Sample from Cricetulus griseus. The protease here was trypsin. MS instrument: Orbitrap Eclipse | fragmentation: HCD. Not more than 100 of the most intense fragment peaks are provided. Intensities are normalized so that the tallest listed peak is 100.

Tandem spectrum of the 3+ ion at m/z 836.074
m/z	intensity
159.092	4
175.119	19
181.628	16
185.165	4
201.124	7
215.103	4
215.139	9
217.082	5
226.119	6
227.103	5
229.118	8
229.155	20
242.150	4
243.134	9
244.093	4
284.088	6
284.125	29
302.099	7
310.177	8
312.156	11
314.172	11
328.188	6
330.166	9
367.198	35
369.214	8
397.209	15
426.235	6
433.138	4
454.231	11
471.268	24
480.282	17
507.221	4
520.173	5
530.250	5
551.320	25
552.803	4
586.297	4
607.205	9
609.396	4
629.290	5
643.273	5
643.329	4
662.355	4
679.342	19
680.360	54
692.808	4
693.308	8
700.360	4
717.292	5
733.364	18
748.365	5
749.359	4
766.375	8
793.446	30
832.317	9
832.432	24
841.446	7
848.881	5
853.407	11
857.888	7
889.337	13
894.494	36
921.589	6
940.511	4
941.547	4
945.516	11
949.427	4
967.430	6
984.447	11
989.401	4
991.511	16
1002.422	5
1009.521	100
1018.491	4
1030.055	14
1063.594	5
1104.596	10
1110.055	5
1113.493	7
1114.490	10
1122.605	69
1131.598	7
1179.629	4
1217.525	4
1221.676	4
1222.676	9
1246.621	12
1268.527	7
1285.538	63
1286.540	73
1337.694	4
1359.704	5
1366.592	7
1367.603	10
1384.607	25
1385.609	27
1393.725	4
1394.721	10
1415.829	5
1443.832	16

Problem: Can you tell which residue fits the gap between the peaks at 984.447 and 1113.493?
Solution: Here the gap is 129.046, a match for glutamate (E) with its residue mass of 129.043.

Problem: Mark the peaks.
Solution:
mz,ion
1009.521,y9
1286.540,b13 iso1
1122.605,y10
1285.538,b13
680.360,y6
894.494,y8
367.198,y3
793.446,y7
284.125,b3
1385.609,b14 iso1
1384.607,b14
551.320,y5
679.342,b7
480.282,y4
991.511,y9-H2O
397.209,b4
312.156,internal LDT-H2O
984.447,b10
454.231,b5
853.407,b9
314.172,internal LEA
1367.603,b14-H2O iso1
1104.596,y10-H2O
215.139,internal TL
330.166,internal LDT
243.134,internal EL
369.214,a4
310.177,y2
229.118,internal LD
766.375,b8
201.124,internal LD-CO
1113.493,b11
1366.592,b14-H2O
302.099,internal EGD
226.119,internal PQ
328.188,internal DVL
284.088,internal EGD-H2O
426.235,a5
748.365,b8-H2O
227.103,internal PE
217.082,internal DT
1221.676,y11
552.803,y10-H2O²⁺
1018.491,y19-NH3²⁺
215.103,internal DV
242.150,internal ALG
433.138,internal MEGD
1393.725,y13
662.355,y6-H2O

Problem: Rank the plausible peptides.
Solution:
1. GPELGPQSSMEGDVLDTLEALGYK - 0.99

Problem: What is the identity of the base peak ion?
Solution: m/z 1009.521: y9, the last 9 residues (DTLEALGYK), charge 1+.

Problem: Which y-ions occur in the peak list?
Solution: y2, y3, y4, y5, y6, y7, y8, y9, y10, y11 and y13.